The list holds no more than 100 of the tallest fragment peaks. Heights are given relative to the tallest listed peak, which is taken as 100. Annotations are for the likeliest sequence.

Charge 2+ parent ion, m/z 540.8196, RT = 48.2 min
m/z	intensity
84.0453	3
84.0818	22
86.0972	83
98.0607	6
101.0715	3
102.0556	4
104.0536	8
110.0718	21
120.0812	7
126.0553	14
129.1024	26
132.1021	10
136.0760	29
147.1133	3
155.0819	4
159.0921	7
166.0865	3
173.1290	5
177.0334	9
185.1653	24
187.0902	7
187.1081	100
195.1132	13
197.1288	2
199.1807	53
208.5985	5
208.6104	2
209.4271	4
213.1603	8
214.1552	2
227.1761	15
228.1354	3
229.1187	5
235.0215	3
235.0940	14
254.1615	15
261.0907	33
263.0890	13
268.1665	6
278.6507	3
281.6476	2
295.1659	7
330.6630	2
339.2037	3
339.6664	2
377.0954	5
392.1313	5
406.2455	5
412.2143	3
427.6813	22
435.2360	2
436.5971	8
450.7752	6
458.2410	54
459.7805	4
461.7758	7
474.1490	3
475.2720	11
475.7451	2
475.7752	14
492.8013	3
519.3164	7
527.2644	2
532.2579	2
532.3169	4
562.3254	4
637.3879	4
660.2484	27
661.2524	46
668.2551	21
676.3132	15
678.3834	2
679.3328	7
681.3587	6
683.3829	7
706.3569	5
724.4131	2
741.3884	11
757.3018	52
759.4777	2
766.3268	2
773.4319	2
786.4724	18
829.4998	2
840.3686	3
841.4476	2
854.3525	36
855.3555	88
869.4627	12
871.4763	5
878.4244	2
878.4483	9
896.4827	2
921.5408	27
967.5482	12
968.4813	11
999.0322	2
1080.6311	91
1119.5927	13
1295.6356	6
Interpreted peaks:
m/z 132.1021: y1
m/z 295.1659: y2
m/z 562.3254: y5
m/z 254.1615: b2
m/z 519.3164: b4
m/z 786.4724: b7
m/z 475.2720: b8^2
m/z 1080.6311: p
m/z 84.0818: immonium K-17
m/z 86.0972: immonium L/I
m/z 110.0718: immonium H
m/z 136.0760: immonium Y
Best match: RPHKPGLYL, 90%
Mods: none
Chemical formula: C51H81N15O11
Explained intensity: 24%
Backbone bonds with an ion: 4 of 8
Taxon: Homo sapiens

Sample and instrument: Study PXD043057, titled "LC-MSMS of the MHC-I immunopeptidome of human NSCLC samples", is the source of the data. Sample organism: Homo sapiens. Sample details: material: lung tumor tissue; clinical group: non-small cell lung carcinoma; extract: MHC class I immunoprecipitation (W6/32), eluted peptides. Measurement was carried out with no protease digestion. Spectra were acquired on orbitrap.